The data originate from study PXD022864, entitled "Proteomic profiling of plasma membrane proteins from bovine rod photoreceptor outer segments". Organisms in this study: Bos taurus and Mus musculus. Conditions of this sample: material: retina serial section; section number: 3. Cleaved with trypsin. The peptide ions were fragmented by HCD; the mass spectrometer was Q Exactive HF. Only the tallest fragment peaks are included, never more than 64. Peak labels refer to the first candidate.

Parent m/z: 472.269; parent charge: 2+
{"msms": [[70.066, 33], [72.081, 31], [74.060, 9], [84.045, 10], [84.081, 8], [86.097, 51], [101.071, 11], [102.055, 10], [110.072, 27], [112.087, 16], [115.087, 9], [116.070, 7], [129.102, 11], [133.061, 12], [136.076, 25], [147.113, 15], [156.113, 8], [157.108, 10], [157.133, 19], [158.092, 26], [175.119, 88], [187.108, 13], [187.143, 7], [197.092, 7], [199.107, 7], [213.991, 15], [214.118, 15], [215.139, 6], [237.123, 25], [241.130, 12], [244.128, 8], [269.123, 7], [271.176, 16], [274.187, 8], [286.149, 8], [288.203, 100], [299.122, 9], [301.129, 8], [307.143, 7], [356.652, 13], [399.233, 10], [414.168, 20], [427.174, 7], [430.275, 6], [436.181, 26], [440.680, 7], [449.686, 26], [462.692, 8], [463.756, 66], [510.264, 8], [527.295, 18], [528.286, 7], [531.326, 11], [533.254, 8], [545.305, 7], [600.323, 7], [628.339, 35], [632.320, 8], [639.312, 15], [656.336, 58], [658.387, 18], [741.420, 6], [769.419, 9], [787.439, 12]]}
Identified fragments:
  175.12 y(1)
  288.20 y(2)
  545.31 y(4)
  658.39 y(5)
  787.44 y(6)
  286.15 b(2)
  399.23 b(3)
  527.30 b(4)
  656.34 b(5)
  769.42 b(6)
  157.11 y(1)-H2O
  158.09 y(1)-NH3
  271.18 y(2)-NH3
  269.12 b(2)-NH3
  510.26 b(4)-NH3
  639.31 b(5)-NH3
  628.34 a(5)
  741.42 a(6)
  463.76 prec-NH3++
  84.05 imm E-H2O
  86.10 imm L/I
  101.07 imm Q
  102.06 imm E
  112.09 imm R-NH3
Sequence: RELQELR
Estimated confidence: firm, 99%
Intensity explained: 54%
Cleavages seen: 6 of 6
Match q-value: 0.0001
Measured neutral mass: 942.523 Da
Residues whose order the peaks leave open: none